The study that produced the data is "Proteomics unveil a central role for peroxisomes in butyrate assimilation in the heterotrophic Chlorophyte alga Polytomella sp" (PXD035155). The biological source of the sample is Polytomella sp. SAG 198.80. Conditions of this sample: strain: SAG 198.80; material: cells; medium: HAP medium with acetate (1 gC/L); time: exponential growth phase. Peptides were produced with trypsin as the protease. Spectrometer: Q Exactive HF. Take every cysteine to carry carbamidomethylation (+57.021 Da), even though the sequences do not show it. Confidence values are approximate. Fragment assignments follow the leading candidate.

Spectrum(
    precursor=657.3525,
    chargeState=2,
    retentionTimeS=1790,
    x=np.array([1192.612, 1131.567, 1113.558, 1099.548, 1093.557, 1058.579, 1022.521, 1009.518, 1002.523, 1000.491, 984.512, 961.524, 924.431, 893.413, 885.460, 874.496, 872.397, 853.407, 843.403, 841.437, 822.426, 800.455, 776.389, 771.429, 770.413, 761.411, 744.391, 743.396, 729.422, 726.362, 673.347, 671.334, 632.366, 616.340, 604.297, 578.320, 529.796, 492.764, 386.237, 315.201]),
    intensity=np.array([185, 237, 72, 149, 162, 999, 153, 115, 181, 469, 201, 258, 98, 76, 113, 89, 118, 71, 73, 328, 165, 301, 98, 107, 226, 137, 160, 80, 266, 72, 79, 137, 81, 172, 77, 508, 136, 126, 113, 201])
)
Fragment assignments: 315.20 -> y3 +PAK; 386.24 -> y4 +A; 632.37 -> y6 +FV; 761.41 -> y7 +E; 874.50 -> y8 +L; 961.52 -> y9 +S; 1058.58 -> y10 +P; 529.80 -> y10++; 578.32 -> y11++ +P; 743.40 -> y7-H2O; 744.39 -> y7-NH3; 671.33 -> int. PPSLEF; 673.35 -> int. PSLEFV
Peptide: TGPPSLEFVAPAK, probability 99%
Modifications: none
Formula: C61H96N14O18
Calculated monoisotopic mass: 1312.7027 Da
Precursor error: -9.3 ppm
Share of listed intensity explained: 40%
Backbone bonds with an ion: 8 of 12
Protein: Limiting CO2-inducible protein B/C beta carbonyic anhydrase domain-containing protein (PPAR00522_LOCUS7207, A0A7S0YBD0)
Position in protein: 299-311
Residues whose order the peaks leave open: T1-G2, F8-V9, P11-K13